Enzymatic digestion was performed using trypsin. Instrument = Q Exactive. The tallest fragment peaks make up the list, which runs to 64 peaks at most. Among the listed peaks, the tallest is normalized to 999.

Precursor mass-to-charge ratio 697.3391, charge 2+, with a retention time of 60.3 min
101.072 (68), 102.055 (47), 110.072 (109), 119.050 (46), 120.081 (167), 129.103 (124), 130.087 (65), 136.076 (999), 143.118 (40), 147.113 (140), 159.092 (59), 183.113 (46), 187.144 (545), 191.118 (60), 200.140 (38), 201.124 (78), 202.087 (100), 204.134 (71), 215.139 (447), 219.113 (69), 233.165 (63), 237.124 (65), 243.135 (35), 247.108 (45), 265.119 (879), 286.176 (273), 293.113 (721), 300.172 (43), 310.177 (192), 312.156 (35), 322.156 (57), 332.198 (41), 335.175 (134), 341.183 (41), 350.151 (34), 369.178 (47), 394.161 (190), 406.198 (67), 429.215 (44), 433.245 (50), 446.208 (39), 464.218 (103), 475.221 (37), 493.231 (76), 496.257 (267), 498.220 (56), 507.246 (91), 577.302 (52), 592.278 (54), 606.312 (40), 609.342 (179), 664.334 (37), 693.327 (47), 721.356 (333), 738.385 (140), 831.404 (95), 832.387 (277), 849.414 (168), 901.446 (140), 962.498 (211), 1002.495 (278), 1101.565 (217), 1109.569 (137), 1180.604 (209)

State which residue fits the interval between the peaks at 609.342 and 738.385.
With a residue mass of 129.043, glutamate (E) matches the gap of 129.043.

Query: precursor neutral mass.
Result 1392.664 Da; calc: (m/z − 1.00728) × 2.

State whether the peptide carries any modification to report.
Nope.

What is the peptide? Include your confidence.
YEVTYELWYK
Confidence: 99%

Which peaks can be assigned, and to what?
{"immonium E": 102.055, "y1-18": 129.103, "y1-17": 130.087, "immonium Y": 136.076, "y1": 147.113, "immonium W": 159.092, "internal VT-18": 183.113, "internal VT": 201.124, "internal EL": 243.135, "a2": 265.119, "b2": 293.113, "internal LW": 300.172, "y2": 310.177, "internal WY-28": 322.156, "internal WY": 350.151, "internal TYE": 394.161, "internal YEL": 406.198, "internal ELW": 429.215, "b4-18": 475.221, "b4": 493.231, "y3": 496.257, "internal TYEL": 507.246, "internal YELW": 592.278, "y4": 609.342, "y5-17": 721.356, "y5": 738.385, "y6": 901.446, "y7": 1002.495, "y8": 1101.565}
Probably co-isolated: TLAFIQGSLEMGK (2+, m/z 697.87): y2 204.134, b2 215.139, b3 286.176, y3 335.175, b4 433.245, y4 464.218, y5 577.302, y6 664.334, y8 849.414, y9 962.498, y10 1109.569, y11 1180.604